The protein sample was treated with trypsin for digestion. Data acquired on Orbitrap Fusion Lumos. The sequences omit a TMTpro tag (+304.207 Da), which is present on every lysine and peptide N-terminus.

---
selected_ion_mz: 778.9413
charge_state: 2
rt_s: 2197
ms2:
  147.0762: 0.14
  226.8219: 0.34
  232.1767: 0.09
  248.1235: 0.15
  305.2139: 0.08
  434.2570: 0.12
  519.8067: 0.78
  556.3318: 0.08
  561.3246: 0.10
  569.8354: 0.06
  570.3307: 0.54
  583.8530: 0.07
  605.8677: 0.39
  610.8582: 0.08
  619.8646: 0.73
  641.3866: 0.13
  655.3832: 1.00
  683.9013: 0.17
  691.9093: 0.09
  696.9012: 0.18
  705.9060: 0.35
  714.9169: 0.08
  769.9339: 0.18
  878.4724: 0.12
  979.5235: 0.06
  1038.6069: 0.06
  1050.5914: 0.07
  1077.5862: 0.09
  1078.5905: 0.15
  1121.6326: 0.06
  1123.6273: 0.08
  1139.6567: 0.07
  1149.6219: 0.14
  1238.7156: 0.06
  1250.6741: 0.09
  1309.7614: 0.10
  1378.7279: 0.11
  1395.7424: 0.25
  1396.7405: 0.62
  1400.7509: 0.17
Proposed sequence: EKGDTVATQ, 99%
Mods: only the fixed ones
Elemental formula: C54[13C]14H115N13[15N]4O23
Monoisotopic mass: 1555.8703 Da
Share of listed intensity explained: 58%
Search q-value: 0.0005
Precursor neutral mass: 1555.868 Da
Order not shown by the fragments: K2-D4
Peak assignments: 147.08 = y1; 248.12 = y2; 305.21 = intact tag; 434.26 = b1; 519.81 = b4²⁺; 561.32 = b5-H2O²⁺; 570.33 = b5²⁺; 610.86 = b6-H2O²⁺; 619.86 = b6²⁺; 655.38 = b7²⁺; 696.90 = b8-H2O²⁺; 705.91 = b8²⁺; 769.93 = p-H2O²⁺; 1038.61 = b4; 1123.63 = y8; 1139.66 = b5; 1238.72 = b6; 1309.76 = b7